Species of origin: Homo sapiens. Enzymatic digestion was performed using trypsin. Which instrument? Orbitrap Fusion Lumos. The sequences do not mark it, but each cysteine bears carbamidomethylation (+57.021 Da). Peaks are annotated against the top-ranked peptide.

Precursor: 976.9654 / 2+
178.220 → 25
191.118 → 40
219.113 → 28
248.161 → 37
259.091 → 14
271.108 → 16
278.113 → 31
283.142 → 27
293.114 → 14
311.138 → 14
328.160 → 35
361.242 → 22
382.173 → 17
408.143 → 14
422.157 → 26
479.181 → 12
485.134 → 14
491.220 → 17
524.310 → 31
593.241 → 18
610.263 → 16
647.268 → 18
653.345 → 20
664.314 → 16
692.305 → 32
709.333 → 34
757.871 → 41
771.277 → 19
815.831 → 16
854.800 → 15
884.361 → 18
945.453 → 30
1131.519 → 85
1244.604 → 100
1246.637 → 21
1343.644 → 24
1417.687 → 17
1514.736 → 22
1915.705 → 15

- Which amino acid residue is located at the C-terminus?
  It is lysine (K).

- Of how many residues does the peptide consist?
  A total of 16 residues.

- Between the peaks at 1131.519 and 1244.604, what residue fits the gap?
  The gap amounts to 113.085; the matching residue is leucine or isoleucine (L/I) at residue mass 113.084.

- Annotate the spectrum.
  * 248.16 = y2 +TK
* 361.24 = y3 +I
* 524.31 = y4 +Y
* 653.35 = y5 +E
* 945.45 = y7 +YE
* 1131.52 = y9 +GE
* 1244.60 = y10 +L
* 219.11 = b2 +AF
* 382.17 = b3 +Y
* 610.26 = b5 +NN
* 709.33 = b6 +V
* 593.24 = b5-17
* 692.31 = b6-17
* 191.12 = a2
* 259.09 = internal EE
* 278.11 = internal YN
* 283.14 = internal FY-28
* 293.11 = internal EY
* 311.14 = internal FY
* 328.16 = internal NNV
* 422.16 = internal EYE
* 479.18 = internal GEYE

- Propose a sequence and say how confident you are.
    AFYNNVLGEYEEYITK (confidence 0.99)

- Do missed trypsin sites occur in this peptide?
  Count: 0.